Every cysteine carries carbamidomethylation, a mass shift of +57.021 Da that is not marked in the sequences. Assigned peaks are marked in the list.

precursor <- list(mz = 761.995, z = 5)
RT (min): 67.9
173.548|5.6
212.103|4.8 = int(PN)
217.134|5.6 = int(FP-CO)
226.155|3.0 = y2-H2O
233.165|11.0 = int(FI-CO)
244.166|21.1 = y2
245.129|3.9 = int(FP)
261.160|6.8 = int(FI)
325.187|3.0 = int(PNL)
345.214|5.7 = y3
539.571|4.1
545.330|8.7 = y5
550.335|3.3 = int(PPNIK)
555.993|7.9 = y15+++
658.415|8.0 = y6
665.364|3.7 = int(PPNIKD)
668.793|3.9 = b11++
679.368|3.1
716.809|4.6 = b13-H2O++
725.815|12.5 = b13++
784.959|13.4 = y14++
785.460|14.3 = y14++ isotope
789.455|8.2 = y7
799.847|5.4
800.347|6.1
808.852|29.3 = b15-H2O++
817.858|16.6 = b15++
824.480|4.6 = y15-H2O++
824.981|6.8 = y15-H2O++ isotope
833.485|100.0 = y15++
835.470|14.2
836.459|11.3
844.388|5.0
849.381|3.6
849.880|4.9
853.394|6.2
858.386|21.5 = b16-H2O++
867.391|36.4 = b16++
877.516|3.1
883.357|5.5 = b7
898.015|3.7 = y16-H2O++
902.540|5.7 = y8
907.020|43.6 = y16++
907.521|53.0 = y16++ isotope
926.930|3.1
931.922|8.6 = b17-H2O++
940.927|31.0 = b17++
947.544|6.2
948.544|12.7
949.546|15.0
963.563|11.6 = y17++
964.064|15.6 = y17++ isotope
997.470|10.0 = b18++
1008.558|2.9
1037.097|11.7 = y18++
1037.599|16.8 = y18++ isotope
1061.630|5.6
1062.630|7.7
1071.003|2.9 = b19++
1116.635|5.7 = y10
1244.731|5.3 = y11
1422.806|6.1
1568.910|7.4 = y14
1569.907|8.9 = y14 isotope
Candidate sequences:
1. ECHKCPAPNLEGGPSVFIFPPNIKDVLMISLTPK	0.99
Modified residues: only the fixed ones
Molecular formula: C172H273N43O48S3
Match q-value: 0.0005
Order not shown by the fragments: E1-A7, P8-E11, P14-S15, P21-I23, D25-V26, S30-L31, P33-K34

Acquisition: The sample derives from Mus musculus. Sample details: material: macrophage protein extract; treatment: LPS stimulation overnight; dose: 500 ng/ml LPS; extract: immunoprecipitation with biotinylated monoclonal antibody. Proteins were digested with trypsin. Peptides were fragmented with HCD and the spectra were recorded on Orbitrap Fusion Lumos.